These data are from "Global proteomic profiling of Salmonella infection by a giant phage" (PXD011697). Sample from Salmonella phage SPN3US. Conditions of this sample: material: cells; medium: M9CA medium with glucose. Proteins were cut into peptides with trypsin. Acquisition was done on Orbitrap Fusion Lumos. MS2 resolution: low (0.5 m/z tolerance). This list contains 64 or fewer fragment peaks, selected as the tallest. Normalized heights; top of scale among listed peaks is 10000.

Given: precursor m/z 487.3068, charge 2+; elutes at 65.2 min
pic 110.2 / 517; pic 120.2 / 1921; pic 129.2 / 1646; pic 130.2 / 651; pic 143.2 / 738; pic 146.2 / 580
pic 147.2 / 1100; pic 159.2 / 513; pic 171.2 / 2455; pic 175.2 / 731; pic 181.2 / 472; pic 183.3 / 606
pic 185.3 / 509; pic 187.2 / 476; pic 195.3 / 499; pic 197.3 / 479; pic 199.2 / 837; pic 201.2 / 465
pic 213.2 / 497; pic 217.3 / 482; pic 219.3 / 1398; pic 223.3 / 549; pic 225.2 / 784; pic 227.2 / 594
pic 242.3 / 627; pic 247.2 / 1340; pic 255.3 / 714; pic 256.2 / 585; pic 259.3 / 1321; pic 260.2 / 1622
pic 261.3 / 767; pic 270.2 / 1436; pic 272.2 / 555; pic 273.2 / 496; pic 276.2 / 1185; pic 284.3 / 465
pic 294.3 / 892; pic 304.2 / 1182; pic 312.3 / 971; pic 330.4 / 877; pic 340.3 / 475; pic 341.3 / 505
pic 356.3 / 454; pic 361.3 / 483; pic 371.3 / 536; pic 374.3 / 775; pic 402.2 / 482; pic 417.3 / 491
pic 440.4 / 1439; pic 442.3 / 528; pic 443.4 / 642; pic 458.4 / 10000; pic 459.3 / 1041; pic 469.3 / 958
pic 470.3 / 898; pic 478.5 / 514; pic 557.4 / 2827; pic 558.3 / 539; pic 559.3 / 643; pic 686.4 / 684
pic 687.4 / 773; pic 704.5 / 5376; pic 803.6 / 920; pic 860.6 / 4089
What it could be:
#1 LGVFVPTLK: confident
Theoretical neutral mass: 972.6008 Da
Precursor error: -1.8 ppm
Explained intensity: 54%
Cleavages seen: 8 of 8
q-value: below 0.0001
Labelled peaks:
147.2: y1 +K
260.2: y2 +L
361.3: y3 +T
458.4: y4 +P
557.4: y5 +V
704.5: y6 +F
803.6: y7 +V
860.6: y8 +G
171.2: b2 +LG
270.2: b3 +V
417.3: b4 +F
129.2: y1-H2O
440.4: y4-H2O
143.2: a2
120.2: imm(F)
459.3: y4 isotope
558.3: y5 isotope